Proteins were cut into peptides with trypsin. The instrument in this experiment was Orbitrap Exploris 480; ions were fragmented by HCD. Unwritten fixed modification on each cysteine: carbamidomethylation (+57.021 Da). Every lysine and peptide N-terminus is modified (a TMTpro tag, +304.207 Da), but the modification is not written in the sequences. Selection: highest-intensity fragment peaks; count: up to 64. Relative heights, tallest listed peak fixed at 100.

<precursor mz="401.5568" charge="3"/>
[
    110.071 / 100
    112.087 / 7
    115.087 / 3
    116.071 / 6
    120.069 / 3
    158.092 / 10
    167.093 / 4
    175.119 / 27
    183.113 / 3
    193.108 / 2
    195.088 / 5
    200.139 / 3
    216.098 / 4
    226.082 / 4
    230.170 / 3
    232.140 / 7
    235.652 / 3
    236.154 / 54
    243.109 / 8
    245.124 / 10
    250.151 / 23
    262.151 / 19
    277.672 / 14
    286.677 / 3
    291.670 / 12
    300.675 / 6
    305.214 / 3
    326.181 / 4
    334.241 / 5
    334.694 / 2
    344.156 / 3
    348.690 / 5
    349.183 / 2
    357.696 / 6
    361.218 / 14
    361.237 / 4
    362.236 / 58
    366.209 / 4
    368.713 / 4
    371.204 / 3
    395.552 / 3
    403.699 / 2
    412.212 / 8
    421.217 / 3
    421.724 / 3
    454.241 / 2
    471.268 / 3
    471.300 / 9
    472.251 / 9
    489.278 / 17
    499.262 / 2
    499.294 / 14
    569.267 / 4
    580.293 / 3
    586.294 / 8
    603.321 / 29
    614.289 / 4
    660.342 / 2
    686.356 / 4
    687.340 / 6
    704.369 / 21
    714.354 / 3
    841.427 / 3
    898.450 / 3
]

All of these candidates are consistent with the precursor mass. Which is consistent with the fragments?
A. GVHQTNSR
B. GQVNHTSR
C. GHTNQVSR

Selected: C, GHTNQVSR. b and y ions that find a matching peak: 6 for A, 7 for B and 14 for C.

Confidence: high, 99%
Peak identities: 110.071 (Imm-H); 112.087 (Imm-R-NH3); 158.092 (y1-NH3); 175.119 (y1); 216.098 (internal TN); 243.109 (internal NQ); 245.124 (y2-NH3); 250.151 (b2(2+)); 262.151 (y2); 291.670 (b3-H2O(2+)); 300.675 (b3(2+)); 305.214 (whole tag); 334.241 (a1); 344.156 (internal TNQ); 348.690 (b4-H2O(2+)); 349.183 (b4-NH3(2+)); 357.696 (b4(2+)); 361.218 (y3); 362.236 (b1); 395.552 (precursor-H2O(3+)); 412.212 (y7-H2O(2+)); 421.217 (y7(2+)); 421.724 (b5(2+)); 471.268 (y4-H2O); 471.300 (a2); 472.251 (y4-NH3); 489.278 (y4); 499.294 (b2); 586.294 (y5-NH3); 603.321 (y5); 686.356 (y6-H2O); 687.340 (y6-NH3); 704.369 (y6); 841.427 (y7)